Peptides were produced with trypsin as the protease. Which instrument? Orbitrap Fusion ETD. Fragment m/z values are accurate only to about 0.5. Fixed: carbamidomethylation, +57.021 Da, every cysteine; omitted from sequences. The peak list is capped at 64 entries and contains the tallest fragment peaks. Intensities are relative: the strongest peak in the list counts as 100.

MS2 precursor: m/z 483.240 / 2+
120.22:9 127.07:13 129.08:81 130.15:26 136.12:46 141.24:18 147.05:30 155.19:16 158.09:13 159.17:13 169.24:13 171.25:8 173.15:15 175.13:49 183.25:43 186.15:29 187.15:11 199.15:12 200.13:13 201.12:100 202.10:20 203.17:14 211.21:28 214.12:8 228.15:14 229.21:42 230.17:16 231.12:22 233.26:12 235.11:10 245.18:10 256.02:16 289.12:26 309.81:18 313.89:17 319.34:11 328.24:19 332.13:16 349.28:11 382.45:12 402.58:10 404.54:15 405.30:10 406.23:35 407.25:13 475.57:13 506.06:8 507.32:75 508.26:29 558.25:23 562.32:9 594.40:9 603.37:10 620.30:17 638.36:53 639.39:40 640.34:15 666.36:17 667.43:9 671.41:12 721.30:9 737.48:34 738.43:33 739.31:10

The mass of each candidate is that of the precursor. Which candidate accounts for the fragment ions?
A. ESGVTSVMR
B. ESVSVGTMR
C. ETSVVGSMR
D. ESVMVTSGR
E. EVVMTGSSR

Option E. Matching the b and y ions to the spectrum gives 2 for A, 2 for B, 2 for C, 2 for D and 10 for E.

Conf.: 0.99
Annotated peaks:
ion	m/z
y1	175.13
a2	201.12
b2-H2O	211.21
b2	229.21
y2-NH3 or y5-H2O(2+)	245.18
b3	328.24
y3	349.28
y4	406.23
y4 13C	407.25
y5	507.32
y5 13C	508.26
y6-H2O	620.30
y6	638.36
y7	737.48